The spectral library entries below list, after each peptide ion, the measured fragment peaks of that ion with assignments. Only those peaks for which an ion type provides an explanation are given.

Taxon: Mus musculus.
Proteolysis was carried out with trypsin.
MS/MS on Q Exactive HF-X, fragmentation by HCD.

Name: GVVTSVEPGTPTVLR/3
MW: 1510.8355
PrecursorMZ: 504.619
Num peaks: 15
129.102 100 a2
157.097 30 b2
256.129 12 PGT internal
293.189 29 y5(2+)
334.708 14 y6-H2O(2+)
387.272 8 y3
411.745 10 y8-H2O(2+)
420.751 7 y8(2+)
488.319 19 y4
567.359 4 y5-H2O
585.372 64 y5
743.441 9 y7
822.483 28 y8-H2O
840.493 30 y8
951.525 6 y9-H2O
Chance of being right: 0.99

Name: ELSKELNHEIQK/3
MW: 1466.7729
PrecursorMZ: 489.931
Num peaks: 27
110.072 36 imm H
129.102 100 y1-H2O
130.086 27 y1-NH3
147.113 29 y1
215.139 45 a2
216.134 14 SK internal
258.144 12 y2-NH3
327.682 8 y5(2+)
345.178 3 SKE internal
467.241 13 b8-H2O(2+)
483.928 11 p-H2O(3+)
517.298 8 y4
531.764 18 b9-H2O(2+)
540.771 7 b9(2+)
569.292 7 b5-H2O
613.330 11 y10(2+)
654.363 5 y5
768.409 4 y6
796.419 4 b7-H2O
864.453 3 y7-NH3
881.488 3 y7
933.482 2 b8-H2O
951.496 3 b8
992.522 2 y8-H2O
993.517 2 y8-NH3
1010.521 4 y8
1062.524 2 b9-H2O
Chance of being right: 0.99

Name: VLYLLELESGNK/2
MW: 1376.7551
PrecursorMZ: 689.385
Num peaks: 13
129.102 71 y1-H2O
136.076 100 imm Y
185.165 98 a2
213.160 84 b2
318.179 10 y3
376.224 39 b3
390.238 11 LYL internal
405.209 35 y4
647.335 27 y6
776.381 43 y7
889.463 54 y8
1002.547 28 y9
1165.612 38 y10
Chance of being right: 0.99

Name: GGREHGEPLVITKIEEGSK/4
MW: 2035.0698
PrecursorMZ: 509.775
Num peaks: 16
147.113 38 y1
297.641 54 b6(2+)
310.212 27 PLV internal
362.162 91 b7(2+)
410.688 83 b8(2+)
467.230 100 b9(2+)
516.765 66 b10(2+)
549.251 50 y5
662.335 72 y6
723.315 77 b7
790.435 38 y7
891.478 49 y8
933.449 15 b9
1004.558 28 y9
1032.522 13 b10
1103.620 9 y10
Chance of being right: 0.98

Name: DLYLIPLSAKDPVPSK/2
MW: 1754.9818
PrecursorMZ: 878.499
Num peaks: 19
129.103 30 y1-H2O
136.076 49 imm Y
147.113 10 y1
201.124 14 a2
229.118 20 b2
277.154 10 LY internal
331.198 36 y3
392.182 100 b3
477.272 6 a4
505.266 44 b4
527.320 25 y5
569.829 12 y11(2+)
618.351 5 b5
642.347 5 y6
928.503 8 y9
1138.648 82 y11
1229.679 4 b11
1364.806 4 y13
1425.804 4 b13
Chance of being right: 0.99

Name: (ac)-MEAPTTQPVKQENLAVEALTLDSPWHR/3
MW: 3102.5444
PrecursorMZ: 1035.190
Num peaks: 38
215.139 4 LT internal
228.134 5 NL internal
229.118 10 VE internal
282.145 11 PTT-H2O internal
299.171 5 NLA internal
300.155 15 PTT internal
303.101 75 b2
312.179 8 y2
374.137 42 b3
428.213 37 PTTQ internal
471.188 4 b4
562.794 10 y9(2+)
595.309 28 y4
655.268 17 b6-H2O
682.341 83 y5
696.367 15 PVKQEN internal
748.856 11 b13(2+)
797.368 61 y6
805.398 66 b14(2+)
840.917 17 b15(2+)
841.417 20 b15(2+)+i
910.452 44 y7
1011.500 100 y8
1124.583 57 y9
1195.620 50 y10
1207.634 8 y21-NH3(2+)
1253.615 6 b11
1324.654 72 y11
1365.710 28 y24(2+)
1423.730 32 y12
1494.774 20 y13
1607.838 5 y14
1609.796 7 b14
1680.823 7 b15
1721.903 4 y15
1779.893 3 b16
1850.924 2 y16
1979.990 5 b18
Chance of being right: 0.99